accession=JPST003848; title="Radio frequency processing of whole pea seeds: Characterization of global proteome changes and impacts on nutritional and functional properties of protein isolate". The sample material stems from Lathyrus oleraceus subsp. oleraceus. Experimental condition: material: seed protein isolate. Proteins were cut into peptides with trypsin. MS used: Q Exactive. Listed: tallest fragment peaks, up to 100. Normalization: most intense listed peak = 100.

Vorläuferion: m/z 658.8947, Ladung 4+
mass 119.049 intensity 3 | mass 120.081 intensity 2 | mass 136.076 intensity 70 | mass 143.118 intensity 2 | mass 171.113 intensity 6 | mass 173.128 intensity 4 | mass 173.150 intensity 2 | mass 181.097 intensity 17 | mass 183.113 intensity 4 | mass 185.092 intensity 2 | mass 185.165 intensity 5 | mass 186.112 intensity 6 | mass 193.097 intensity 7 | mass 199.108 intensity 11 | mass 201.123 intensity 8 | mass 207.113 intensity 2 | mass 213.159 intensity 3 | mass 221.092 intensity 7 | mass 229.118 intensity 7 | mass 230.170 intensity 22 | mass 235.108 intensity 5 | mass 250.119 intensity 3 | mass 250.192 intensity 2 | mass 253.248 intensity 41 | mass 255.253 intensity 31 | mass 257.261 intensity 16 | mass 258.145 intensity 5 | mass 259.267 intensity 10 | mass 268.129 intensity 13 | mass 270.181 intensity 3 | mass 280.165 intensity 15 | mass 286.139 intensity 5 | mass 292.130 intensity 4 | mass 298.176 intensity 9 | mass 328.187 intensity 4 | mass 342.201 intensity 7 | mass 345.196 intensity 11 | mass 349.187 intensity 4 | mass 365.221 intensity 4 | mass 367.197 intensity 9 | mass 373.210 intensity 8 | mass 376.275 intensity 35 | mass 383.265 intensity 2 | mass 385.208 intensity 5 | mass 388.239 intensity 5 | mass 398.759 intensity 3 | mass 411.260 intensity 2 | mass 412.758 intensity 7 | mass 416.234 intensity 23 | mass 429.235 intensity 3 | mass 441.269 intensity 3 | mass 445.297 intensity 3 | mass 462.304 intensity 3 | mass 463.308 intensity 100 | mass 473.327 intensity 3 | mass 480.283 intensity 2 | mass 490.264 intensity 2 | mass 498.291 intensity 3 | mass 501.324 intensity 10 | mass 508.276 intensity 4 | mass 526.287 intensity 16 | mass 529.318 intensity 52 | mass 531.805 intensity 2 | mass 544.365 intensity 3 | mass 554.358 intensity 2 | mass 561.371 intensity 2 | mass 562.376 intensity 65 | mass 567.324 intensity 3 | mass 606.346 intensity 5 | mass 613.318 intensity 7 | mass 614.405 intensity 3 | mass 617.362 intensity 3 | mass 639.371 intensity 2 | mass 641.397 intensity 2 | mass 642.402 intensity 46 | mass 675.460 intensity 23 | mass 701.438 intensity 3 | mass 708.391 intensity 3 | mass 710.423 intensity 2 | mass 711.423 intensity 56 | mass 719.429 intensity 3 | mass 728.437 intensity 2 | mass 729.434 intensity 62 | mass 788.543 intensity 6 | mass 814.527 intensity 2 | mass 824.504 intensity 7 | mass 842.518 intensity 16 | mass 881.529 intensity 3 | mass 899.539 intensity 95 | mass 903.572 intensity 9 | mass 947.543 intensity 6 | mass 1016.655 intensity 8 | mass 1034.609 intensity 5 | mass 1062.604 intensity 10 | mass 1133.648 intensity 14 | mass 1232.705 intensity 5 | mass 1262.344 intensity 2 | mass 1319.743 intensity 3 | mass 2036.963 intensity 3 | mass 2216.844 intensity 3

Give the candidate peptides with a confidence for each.
[TMT6plex]-DALLSLGYAVSPTVLDLLVSK[TMT6plex] (almost certain, 99%)

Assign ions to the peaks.
136.076	imm(Y)
143.118	internal-LG-CO
171.113	internal-LG
173.128	internal-LS-CO
181.097	internal-PT-H2O
183.113	internal-LS-H2O
185.092	internal-SP
185.165	internal-VL-CO
193.097	internal-GY-CO
199.108	internal-PT
201.123	internal-LS
207.113	internal-YA-CO
213.159	internal-VL
221.092	internal-GY
229.118	internal-LD
230.170	whole tag
235.108	internal-YA
258.145	internal-SLG
268.129	internal-SPT-H2O
280.165	internal-PTV-H2O
286.139	internal-SPT
292.130	internal-GYA
298.176	internal-PTV
328.187	internal-VLD
342.201	internal-LDL
345.196	b1+
376.275	y1+
385.208	internal-VSPT
388.239	a2+
411.260	internal-PTVL
416.234	b2+
429.235	internal-TVLD
441.269	internal-VLDL
445.297	y2-H2O+
463.308	y2+
501.324	a3+
526.287	internal-PTVLD
529.318	b3+
544.365	y3-H2O+
562.376	y3+
614.405	a4+
639.371	internal-PTVLDL
642.402	b4+
675.460	y4+
701.438	a5+
711.423	b5-H2O+
729.434	b5+
788.543	y5+
814.527	a6+
824.504	b6-H2O+
842.518	b6+
881.529	b7-H2O+
899.539	b7+
903.572	y6+
1016.655	y7+
1034.609	a8+
1062.604	b8+
1133.648	b9+
1232.705	b10+
1319.743	b11+
Probably mixed in: [TMT6plex]-FQTLIDLSVIEILSR (3+, m/z 659.39): b3+ 606.346, y5+ 617.362, b4+ 719.429, b6+ 947.543